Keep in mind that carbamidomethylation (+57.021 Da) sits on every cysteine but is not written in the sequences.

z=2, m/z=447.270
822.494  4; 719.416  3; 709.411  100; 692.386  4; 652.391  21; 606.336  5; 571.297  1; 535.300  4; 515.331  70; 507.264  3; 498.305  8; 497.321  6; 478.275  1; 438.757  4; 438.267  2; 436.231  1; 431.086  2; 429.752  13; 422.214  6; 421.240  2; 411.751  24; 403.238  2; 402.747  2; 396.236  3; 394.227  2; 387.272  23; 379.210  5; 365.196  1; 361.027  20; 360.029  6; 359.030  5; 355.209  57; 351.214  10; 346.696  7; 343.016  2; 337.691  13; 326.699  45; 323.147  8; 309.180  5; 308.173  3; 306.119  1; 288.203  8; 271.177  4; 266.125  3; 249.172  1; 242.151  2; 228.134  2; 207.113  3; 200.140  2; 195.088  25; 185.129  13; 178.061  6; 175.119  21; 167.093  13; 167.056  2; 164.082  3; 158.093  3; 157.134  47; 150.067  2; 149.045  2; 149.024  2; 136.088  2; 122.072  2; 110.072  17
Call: ALGHQVIR
Assignment confidence: 0.99
PTMs: none; Calculated monoisotopic mass: 892.5243 Da; Matched intensity: 85%; Protein: Probable arginine--tRNA ligase, mitochondrial (RARS2, Q5T160); Position in protein: 160-167; Neutral mass: 892.525 Da; Residues whose order the peaks leave open: none
Peaks accounted for:
110.072	imm. H
157.134	a2
158.093	y1-NH3
167.093	internal GH-CO
175.119	y1
185.129	b2
195.088	internal GH
200.140	internal QV-CO
228.134	internal QV
242.151	b3
266.125	internal HQ
271.177	y2-NH3
288.203	y2
308.173	internal LGH
323.147	internal GHQ
326.699	y5++
346.696	y6-NH3++
351.214	a4
355.209	y6++
365.196	internal HQV
379.210	b4
387.272	y3
403.238	y7-NH3++
411.751	y7++
422.214	internal GHQV
436.231	internal LGHQ
438.267	p-H2O++
438.757	p-NH3++
478.275	internal HQVI
497.321	y4-H2O
498.305	y4-NH3
507.264	b5
515.331	y4
606.336	b6
652.391	y5
692.386	y6-NH3
709.411	y6
719.416	b7
822.494	y7

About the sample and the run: Organism: Homo sapiens. Dissociation method: HCD.